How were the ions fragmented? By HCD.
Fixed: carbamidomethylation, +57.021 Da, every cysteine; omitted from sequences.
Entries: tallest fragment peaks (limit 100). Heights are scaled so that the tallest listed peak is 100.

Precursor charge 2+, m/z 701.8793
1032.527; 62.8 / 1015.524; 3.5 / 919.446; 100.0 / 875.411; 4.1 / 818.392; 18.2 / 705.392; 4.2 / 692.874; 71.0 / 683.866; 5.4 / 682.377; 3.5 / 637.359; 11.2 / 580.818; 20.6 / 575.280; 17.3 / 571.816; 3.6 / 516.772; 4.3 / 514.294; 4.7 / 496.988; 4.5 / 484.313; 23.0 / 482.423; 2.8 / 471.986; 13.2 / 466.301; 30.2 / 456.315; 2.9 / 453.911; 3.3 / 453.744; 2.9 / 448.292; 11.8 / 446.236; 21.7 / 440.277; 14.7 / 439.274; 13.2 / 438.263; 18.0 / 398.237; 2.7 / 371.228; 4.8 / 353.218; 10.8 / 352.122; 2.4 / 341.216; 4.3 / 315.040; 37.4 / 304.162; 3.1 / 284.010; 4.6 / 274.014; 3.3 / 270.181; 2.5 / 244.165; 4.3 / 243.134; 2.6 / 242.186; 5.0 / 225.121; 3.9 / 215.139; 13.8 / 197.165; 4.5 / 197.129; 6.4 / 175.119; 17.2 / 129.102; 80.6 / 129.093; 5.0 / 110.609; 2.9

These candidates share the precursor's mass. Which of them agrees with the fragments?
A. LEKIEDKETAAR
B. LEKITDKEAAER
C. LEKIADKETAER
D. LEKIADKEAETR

Result: B, LEKITDKEAAER. Matched b and y ions per candidate: 8 for A, 12 for B, 9 for C and 8 for D.

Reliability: 85%
Other possibilities: ELKITDKEAAER [10%]
Peaks accounted for (top candidate): 175.12 is y1+, 215.14 is a2+, 225.12 is b2-H2O+, 242.19 is int KI, 243.13 is b2+, 304.16 is y2+, 353.22 is b3-H2O+, 371.23 is b3+, 446.24 is y4+, 456.32 is a4+, 466.30 is b4-H2O+, 484.31 is b4+, 516.77 is y9++, 571.82 is y10-H2O++, 575.28 is y5+, 580.82 is y10++, 682.38 is b6-H2O+, 692.87 is p-H2O++, 818.39 is y7+, 919.45 is y8+, 1032.53 is y9+